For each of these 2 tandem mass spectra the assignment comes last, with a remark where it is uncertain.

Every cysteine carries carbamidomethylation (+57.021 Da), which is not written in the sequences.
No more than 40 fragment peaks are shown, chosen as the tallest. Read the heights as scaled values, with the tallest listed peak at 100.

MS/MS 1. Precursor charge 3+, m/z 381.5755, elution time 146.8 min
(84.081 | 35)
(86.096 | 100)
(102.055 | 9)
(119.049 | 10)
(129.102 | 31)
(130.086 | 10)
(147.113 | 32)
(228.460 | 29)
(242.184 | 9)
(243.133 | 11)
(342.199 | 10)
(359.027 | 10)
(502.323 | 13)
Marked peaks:
y1 +K	147.113
b2++ +KK	129.102
y1-NH3	130.086
immonium K-NH3	84.081
immonium L/I	86.096
Best candidate: KKAPMLGVLGK picked at isotope +1
Confidence in the match: 0.50
Next best: something else (confidence 0.50)

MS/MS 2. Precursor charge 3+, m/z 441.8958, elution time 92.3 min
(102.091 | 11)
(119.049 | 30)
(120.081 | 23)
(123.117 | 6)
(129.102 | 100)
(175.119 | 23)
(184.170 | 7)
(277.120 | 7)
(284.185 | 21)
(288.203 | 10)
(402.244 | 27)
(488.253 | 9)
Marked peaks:
y7++	488.253
b2 +EF	277.120
y1-H2O	129.102
immonium F	120.081
Best candidate: EFAEQQRMRK picked at isotope +1
Confidence in the match: 0.60
Next best: something else (confidence 0.40)

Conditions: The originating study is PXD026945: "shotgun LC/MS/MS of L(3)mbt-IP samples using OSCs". The sample material stems from Drosophila melanogaster. The study asks how L(3)mbt represses germline genes in cultured Drosophila ovarian somatic cells. L(3)mbt was immunoprecipitated from nuclear extracts of control and L(3)mbt-knockdown cells, in two replicate experiments, to identify interacting proteins, which led to the co-repressor Lint-O (CG2662). Proteins were digested with trypsin. Acquisition: HCD on Q Exactive Plus.